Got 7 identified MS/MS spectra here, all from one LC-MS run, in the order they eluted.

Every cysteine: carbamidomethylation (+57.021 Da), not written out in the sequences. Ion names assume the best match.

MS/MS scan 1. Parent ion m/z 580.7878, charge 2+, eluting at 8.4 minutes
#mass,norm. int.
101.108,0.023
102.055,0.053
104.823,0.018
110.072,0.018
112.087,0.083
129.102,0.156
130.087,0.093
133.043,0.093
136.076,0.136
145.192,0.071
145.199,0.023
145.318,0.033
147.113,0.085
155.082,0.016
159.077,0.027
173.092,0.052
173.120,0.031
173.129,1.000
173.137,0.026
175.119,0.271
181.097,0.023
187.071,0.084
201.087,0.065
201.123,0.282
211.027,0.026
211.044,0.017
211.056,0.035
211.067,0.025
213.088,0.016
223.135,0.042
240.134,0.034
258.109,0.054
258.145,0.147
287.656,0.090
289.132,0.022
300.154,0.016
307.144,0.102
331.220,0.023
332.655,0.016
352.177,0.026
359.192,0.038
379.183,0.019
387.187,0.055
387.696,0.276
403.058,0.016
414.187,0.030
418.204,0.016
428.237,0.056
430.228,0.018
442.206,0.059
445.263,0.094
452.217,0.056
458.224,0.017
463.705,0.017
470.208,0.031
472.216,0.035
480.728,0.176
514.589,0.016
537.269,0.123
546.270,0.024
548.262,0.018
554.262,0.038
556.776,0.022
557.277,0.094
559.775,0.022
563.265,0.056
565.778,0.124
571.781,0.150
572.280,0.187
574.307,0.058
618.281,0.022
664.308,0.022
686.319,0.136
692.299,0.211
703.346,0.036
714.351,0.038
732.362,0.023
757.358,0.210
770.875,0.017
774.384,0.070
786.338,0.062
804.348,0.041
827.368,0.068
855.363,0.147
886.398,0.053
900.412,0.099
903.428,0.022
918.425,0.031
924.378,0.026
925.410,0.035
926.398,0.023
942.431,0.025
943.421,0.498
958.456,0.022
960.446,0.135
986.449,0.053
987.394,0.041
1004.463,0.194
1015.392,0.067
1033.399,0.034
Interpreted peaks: 102.055 (imm E); 112.087 (imm R-NH3); 159.077 (int. GE-CO); 173.092 (int. EA-CO); 173.129 (a2); 175.119 (y1); 187.071 (int. GE); 201.087 (int. EA); 201.123 (b2); 240.134 (b3-H2O); 258.109 (int. GEA); 258.145 (b3); 300.154 (int. LGE); 331.220 (y2); 352.177 (y5 2+); 359.192 (a4); 379.183 (y6-NH3 2+); 387.187 (b4); 387.696 (y6 2+); 428.237 (y3-NH3); 430.228 (a5); 445.263 (y3); 452.217 (y7 2+); 458.224 (b5); 472.216 (y8-NH3 2+); 480.728 (y8 2+); 537.269 (y9 2+); 557.277 (y4-NH3); 571.781 (precursor-H2O 2+); 572.280 (precursor-H2O 2+ isotope); 574.307 (y4); 686.319 (y5-NH3); 703.346 (y5); 757.358 (y6-NH3); 774.384 (y6); 886.398 (y7-NH3); 903.428 (y7); 942.431 (y8-H2O); 943.421 (y8-NH3); 958.456 (a9); 960.446 (y8); 986.449 (b9)
Proposed peptide: SLGEAEENRR
Match confidence: confident
Precursor mass error: +2.5 ppm | Order not shown by the fragments: none

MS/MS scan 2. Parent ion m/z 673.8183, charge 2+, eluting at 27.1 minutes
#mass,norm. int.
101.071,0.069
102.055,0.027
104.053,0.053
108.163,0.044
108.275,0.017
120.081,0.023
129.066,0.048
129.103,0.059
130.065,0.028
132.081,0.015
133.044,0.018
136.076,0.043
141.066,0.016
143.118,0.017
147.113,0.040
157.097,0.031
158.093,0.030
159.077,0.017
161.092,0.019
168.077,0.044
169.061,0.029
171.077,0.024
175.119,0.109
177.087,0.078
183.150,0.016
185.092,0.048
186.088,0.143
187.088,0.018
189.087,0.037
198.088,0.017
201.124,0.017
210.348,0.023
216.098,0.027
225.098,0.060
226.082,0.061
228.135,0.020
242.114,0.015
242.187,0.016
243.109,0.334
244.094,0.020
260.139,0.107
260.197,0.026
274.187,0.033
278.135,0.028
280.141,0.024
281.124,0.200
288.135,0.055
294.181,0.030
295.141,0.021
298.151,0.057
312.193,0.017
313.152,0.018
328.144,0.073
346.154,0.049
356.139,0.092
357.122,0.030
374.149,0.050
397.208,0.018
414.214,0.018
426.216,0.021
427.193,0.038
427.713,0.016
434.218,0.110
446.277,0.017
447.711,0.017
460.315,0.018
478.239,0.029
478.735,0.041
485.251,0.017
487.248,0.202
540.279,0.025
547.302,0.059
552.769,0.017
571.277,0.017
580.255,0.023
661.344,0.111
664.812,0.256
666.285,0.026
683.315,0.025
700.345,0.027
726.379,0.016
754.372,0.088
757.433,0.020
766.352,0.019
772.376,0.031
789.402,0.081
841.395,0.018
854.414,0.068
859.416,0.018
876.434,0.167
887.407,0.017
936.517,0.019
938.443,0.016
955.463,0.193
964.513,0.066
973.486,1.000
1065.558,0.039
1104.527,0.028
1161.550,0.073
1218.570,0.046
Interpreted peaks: 101.071 (a1); 104.053 (imm M); 133.044 (imm C(cam)); 157.097 (int. PS-CO); 158.093 (a2); 168.077 (b2-H2O); 169.061 (b2-NH3); 175.119 (y1); 185.092 (int. PS); 186.088 (b2); 198.088 (int. SQ-H2O); 216.098 (int. SQ); 225.098 (b3-H2O); 226.082 (b3-NH3); 228.135 (int. NI); 243.109 (b3); 274.187 (y2); 295.141 (int. PSQ-H2O); 313.152 (int. PSQ); 346.154 (a4); 356.139 (b4-H2O); 357.122 (b4-NH3); 374.149 (b4); 427.193 (int. PSQN); 434.218 (y3); 478.239 (y8-H2O 2+); 478.735 (y8-NH3 2+); 487.248 (y8 2+); 540.279 (int. PSQNI); 547.302 (y4); 552.769 (y9 2+); 661.344 (y5); 664.812 (precursor-H2O 2+); 772.376 (y6-NH3); 789.402 (y6); 859.416 (y7-NH3); 876.434 (y7); 973.486 (y8); 1104.527 (y9); 1161.550 (y10); 1218.570 (y11)
Proposed peptide: QGGMPSQNICVR
Match confidence: confident
Precursor mass error: -0.8 ppm | Order not shown by the fragments: none

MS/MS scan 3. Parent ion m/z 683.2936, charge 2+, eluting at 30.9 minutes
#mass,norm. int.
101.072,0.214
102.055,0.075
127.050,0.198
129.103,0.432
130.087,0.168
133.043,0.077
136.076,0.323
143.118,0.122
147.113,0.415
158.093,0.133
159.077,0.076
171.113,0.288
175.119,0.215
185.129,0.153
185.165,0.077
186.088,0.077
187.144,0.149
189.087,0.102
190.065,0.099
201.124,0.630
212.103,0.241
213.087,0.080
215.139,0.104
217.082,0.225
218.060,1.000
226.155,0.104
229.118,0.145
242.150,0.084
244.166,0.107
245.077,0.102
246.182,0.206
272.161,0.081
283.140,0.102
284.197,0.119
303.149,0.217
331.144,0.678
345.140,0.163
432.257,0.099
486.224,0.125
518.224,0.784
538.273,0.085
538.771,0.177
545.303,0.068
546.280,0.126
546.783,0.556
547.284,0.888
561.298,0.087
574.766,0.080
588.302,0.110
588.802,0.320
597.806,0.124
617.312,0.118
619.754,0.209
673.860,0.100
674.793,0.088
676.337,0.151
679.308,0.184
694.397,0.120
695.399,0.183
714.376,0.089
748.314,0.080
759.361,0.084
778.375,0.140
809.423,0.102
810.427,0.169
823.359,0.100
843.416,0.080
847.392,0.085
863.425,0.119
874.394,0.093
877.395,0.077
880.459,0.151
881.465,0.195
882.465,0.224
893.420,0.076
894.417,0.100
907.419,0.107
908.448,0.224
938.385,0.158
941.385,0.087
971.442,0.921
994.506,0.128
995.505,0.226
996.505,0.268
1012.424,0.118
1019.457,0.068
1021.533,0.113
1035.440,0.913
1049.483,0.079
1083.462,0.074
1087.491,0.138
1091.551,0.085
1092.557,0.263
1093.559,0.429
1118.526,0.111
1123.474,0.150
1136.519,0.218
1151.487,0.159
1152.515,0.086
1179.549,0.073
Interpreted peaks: 102.055 (imm E); 133.043 (a1); 158.093 (y1-NH3); 175.119 (y1); 190.065 (a2); 218.060 (b2); 303.149 (a3); 331.144 (b3); 432.257 (y4); 486.224 (y9-CH4SO 2+); 518.224 (y9 2+); 561.298 (y5); 574.766 (y10 2+); 759.361 (y7-CH4SO); 823.359 (y7); 874.394 (y8-CH4SO); 938.385 (y8); 971.442 (y9-CH4SO); 1035.440 (y9)
Proposed peptide: CGLPDM[Oxidation]DESGLR
Match confidence: confident
Precursor mass error: +1.9 ppm | Order not shown by the fragments: C1-G2, M6-D7, S9-L11

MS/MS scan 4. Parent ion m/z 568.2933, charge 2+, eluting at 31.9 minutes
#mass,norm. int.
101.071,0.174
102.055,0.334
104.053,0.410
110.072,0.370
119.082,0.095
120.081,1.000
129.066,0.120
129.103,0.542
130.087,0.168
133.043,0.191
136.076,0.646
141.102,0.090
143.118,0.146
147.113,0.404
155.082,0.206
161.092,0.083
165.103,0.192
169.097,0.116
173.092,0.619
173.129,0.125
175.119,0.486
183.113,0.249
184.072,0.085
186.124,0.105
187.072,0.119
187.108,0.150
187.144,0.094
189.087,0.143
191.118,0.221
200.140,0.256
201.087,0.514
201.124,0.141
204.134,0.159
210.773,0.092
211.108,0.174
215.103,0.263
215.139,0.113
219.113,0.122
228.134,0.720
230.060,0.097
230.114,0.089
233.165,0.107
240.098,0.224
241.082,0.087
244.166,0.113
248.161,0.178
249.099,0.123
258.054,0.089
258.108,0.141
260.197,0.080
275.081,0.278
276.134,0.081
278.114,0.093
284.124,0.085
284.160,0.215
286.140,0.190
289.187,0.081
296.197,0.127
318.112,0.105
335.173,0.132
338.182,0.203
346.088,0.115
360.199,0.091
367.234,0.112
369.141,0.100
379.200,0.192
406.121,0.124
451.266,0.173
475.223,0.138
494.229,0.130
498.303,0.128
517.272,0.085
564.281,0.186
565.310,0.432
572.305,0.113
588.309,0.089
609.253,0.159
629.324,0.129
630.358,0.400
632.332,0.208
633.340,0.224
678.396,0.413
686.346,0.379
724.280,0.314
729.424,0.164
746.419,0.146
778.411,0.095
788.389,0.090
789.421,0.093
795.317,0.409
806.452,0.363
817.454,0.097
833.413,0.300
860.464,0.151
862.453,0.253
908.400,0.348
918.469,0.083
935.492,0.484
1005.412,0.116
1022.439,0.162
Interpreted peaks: 101.071 (imm Q); 102.055 (imm E); 136.076 (imm Y); 173.092 (a2); 175.119 (y1); 201.087 (b2); 338.182 (y2); 451.266 (y3); 565.310 (y4); 678.396 (y5); 789.421 (y6-NH3); 806.452 (y6); 918.469 (y7-NH3); 935.492 (y7)
Proposed peptide: AEEQLNLYR
Match confidence: confident
Precursor mass error: +4.5 ppm | Order not shown by the fragments: A1-E2

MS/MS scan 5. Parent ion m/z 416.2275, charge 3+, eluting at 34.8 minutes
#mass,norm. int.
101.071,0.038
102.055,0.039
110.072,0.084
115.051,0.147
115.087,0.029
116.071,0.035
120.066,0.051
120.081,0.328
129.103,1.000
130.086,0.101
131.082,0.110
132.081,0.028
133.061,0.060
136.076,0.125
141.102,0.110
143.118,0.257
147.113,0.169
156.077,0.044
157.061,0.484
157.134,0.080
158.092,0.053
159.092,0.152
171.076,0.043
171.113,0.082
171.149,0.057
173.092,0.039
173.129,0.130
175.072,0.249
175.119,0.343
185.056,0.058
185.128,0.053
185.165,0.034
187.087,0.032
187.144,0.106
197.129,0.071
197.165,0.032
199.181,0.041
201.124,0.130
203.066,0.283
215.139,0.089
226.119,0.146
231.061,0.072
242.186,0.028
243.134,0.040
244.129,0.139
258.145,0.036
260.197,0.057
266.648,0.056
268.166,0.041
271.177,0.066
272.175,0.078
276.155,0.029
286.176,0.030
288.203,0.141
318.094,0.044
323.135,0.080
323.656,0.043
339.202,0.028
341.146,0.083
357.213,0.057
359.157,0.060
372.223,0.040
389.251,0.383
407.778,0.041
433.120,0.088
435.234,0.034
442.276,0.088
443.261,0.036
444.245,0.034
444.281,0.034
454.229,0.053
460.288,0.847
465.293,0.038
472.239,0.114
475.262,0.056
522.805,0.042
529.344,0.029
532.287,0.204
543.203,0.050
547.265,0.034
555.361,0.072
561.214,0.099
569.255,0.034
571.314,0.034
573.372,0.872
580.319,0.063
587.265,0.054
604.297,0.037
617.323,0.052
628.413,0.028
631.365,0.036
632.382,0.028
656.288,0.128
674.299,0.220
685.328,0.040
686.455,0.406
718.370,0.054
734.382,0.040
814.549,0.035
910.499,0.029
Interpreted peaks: 157.134 (int. LA-CO); 158.092 (y1-NH3); 173.092 (int. AT); 175.072 (a2); 175.119 (y1); 185.056 (b2-H2O); 185.128 (int. LA); 187.144 (int. TI-CO); 197.129 (int. TI-H2O); 203.066 (b2); 215.139 (int. TI); 231.061 (int. DD); 242.186 (int. KI); 244.129 (int. DK); 268.166 (int. LAT-H2O); 271.177 (y2-NH3); 286.176 (int. LAT); 288.203 (y2); 318.094 (b3); 357.213 (int. DKI); 359.157 (int. DDK); 372.223 (y3-NH3); 389.251 (y3); 407.778 (y7 2+); 433.120 (b4); 442.276 (y4-H2O); 443.261 (y4-NH3); 460.288 (y4); 465.293 (y8 2+); 472.239 (int. DDKI); 522.805 (y9 2+); 543.203 (b5-H2O); 555.361 (y5-H2O); 561.214 (b5); 571.314 (y10-H2O 2+); 573.372 (y5); 580.319 (y10 2+); 656.288 (b6-H2O); 674.299 (b6); 686.455 (y6); 814.549 (y7)
Proposed peptide: SDDDKILATIR
Match confidence: confident
Precursor mass error: +3.4 ppm | Order not shown by the fragments: none

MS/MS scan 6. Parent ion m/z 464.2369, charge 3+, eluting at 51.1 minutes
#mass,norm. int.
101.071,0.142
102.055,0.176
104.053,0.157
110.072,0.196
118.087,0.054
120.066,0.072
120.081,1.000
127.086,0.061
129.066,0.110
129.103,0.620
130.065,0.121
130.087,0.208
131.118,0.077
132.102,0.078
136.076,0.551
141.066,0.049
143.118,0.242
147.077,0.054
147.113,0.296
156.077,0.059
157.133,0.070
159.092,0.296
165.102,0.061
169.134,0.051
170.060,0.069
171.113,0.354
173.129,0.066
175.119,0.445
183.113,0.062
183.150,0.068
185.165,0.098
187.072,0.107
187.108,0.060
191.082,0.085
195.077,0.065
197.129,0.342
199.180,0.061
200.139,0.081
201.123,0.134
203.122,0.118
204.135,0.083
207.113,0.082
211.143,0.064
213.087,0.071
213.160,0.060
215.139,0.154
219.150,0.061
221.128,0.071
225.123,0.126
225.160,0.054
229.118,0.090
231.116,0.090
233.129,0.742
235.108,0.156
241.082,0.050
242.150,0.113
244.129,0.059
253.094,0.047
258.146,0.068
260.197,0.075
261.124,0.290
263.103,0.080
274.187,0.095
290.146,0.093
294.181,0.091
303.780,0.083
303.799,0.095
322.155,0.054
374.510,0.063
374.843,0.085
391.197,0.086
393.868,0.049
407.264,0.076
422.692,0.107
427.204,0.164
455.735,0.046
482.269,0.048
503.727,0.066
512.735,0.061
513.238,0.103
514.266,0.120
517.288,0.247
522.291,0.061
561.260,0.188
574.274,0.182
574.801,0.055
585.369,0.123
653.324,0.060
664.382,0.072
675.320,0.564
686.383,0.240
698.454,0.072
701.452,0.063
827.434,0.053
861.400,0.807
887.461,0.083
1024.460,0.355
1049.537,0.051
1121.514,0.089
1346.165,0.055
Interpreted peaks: 110.072 (imm H); 120.081 (imm F); 136.076 (imm Y); 143.118 (a2); 159.092 (imm W); 171.113 (b2); 175.119 (y1); 290.146 (y2); 374.510 (y8 3+); 374.843 (y8 3+ isotope); 422.692 (y6-NH3 2+); 427.204 (y3); 503.727 (y7-H2O 2+); 512.735 (y7 2+); 561.260 (y8 2+); 574.274 (y4); 675.320 (y5); 861.400 (y6); 1024.460 (y7); 1121.514 (y8)
Proposed peptide: LGVPYWTFHDR
Match confidence: confident
Precursor mass error: +4.2 ppm | Order not shown by the fragments: L1-G2

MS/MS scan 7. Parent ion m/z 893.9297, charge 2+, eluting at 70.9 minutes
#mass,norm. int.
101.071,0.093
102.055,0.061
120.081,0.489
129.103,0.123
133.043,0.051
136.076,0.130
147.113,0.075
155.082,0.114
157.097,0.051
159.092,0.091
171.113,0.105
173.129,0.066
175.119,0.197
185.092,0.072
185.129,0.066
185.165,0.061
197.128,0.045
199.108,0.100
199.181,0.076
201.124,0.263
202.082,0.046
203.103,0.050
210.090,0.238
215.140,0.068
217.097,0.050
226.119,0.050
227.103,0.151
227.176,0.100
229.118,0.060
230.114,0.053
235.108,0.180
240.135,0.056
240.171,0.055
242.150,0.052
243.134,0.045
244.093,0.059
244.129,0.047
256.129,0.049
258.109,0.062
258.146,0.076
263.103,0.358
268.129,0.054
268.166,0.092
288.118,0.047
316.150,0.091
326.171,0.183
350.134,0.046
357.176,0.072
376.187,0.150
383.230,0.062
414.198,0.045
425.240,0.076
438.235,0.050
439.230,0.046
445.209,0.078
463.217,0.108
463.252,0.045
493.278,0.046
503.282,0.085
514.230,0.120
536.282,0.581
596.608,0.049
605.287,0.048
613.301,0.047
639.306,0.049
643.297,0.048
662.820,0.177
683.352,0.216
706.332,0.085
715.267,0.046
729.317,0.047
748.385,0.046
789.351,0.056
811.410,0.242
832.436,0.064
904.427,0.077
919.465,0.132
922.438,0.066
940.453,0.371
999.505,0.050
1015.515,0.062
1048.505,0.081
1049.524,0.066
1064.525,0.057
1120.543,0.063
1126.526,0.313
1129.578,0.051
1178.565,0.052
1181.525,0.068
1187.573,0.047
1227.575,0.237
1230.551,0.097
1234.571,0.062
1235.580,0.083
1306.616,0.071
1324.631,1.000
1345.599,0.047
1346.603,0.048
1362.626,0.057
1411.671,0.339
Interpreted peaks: 101.071 (imm Q); 102.055 (imm E); 120.081 (imm F); 136.076 (imm Y); 157.097 (int. SP-CO); 159.092 (imm W); 171.113 (int. PT-CO); 173.129 (int. IS-CO); 175.119 (y1); 185.092 (int. SP); 199.108 (int. PT); 201.124 (int. IS); 229.118 (int. DI); 230.114 (int. EQ-CO); 235.108 (a2); 258.109 (int. EQ); 263.103 (b2); 316.150 (int. DIS); 376.187 (b3); 439.230 (y3); 445.209 (b4-H2O); 463.217 (b4); 514.230 (int. PTWE); 536.282 (y4); 605.287 (y9-H2O 2+); 662.820 (y10 2+); 683.352 (y5); 706.332 (y11 2+); 789.351 (int. PTWEQF); 811.410 (y6); 922.438 (y7-H2O); 940.453 (y7); 1126.526 (y8); 1227.575 (y9); 1306.616 (y10-H2O); 1324.631 (y10); 1411.671 (y11)
Proposed peptide: FDISPTWEQFPTYR
Match confidence: confident
Precursor mass error: +4.8 ppm | Order not shown by the fragments: F1-D2, T12-Y13

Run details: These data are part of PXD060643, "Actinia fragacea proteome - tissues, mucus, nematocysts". The biological source of the sample is Actinia fragacea. The enzyme used for digestion was trypsin. Instrument: Q Exactive HF; fragmentation: HCD.